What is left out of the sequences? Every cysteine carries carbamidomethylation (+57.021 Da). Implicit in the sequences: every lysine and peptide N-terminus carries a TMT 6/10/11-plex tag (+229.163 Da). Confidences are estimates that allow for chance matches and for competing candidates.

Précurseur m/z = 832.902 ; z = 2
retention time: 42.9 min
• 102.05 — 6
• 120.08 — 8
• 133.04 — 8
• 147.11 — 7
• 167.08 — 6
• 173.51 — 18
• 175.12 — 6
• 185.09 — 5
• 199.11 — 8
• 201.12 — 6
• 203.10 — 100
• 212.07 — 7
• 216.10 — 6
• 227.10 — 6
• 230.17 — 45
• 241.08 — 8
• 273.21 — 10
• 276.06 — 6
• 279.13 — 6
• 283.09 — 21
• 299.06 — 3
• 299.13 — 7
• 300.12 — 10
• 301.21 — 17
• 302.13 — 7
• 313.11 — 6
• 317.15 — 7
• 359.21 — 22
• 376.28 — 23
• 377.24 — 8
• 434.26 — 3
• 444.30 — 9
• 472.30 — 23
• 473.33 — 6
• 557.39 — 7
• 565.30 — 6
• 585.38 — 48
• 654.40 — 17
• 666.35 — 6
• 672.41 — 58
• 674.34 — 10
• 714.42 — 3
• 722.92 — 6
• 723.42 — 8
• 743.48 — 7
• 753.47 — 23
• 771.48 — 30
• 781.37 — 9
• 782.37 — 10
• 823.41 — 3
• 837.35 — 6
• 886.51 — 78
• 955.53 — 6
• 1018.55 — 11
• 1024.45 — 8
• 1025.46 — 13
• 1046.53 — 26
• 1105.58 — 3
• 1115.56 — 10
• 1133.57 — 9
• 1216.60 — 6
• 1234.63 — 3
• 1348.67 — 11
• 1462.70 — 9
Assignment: EILSVDCSTNNPS 0.99
Formula: C65[13C]4H114N17[15N]O27S; Share of listed intensity explained: 70%; Bond coverage: 11 of 12; Species: Homo sapiens; Neutral mass: 1663.789 Da; Residues the ladder does not order: P12-S13
Peak assignments:
y2	203.10
y3	317.15
b1	359.21
b2	472.30
b3	585.38
b4	672.41
b5	771.48
b6	886.51
b7	1046.53
b8	1133.57
b9	1234.63
b10	1348.67
b11	1462.70
y2-H2O	185.09
y3-H2O	299.13
y3-NH3	300.12
b4-H2O	654.40
b5-H2O	753.47
b8-H2O	1115.56
b9-H2O	1216.60
a2	444.30
a3	557.39
a5	743.48
a7	1018.55
a8	1105.58
internal LS	201.12
internal TN	216.10
internal DC	276.06
internal SVD	302.13
E immonium	102.05
C(cam) immonium	133.04
whole tag	230.17

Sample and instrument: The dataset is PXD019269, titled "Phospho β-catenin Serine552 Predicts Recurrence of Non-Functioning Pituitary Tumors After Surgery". Species: Homo sapiens. The sample: material: pituitary tumour tissue; clinical group: non-functioning pituitary tumour; extract: TiO2 phosphopeptide enrichment; tmt channels: non-invasive/non-recurrent (126), invasive (127, 129), recurrent (130); fraction: bRPLC fraction 2. Cleaved with trypsin. Tandem mass spectra were obtained on LTQ Orbitrap by means of HCD fragmentation.